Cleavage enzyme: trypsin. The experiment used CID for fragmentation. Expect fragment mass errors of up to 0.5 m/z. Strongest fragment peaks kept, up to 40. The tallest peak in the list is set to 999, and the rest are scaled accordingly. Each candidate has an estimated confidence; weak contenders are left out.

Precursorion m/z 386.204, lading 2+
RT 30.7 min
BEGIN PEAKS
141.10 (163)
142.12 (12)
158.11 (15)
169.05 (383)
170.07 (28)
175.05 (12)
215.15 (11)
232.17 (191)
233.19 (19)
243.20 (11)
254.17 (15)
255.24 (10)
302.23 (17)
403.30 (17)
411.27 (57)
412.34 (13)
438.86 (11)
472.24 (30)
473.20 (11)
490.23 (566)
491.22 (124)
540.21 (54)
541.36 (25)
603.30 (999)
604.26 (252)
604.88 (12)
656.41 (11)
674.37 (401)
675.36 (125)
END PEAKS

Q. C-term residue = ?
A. Residue: arginine (R).

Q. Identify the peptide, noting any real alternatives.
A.
1. PAIEEGR, probability 0.99

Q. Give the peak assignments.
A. 141.10 [a2], 169.05 [b2], 232.17 [y2], 411.27 [b4], 412.34 [b4+i], 472.24 [y4-H2O], 490.23 [y4], 491.22 [y4+i], 540.21 [b5], 541.36 [b5+i], 603.30 [y5], 604.26 [y5+i], 674.37 [y6], 675.36 [y6+i]

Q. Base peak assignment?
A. For m/z 603.30, the assignment is y5: the last 5 residues (IEEGR), charge 1+.

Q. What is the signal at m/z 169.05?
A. The m/z 169.05 peak is b2, meaning the first 2 residues (PA), charge 1+.

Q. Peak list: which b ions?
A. b2, b4 and b5.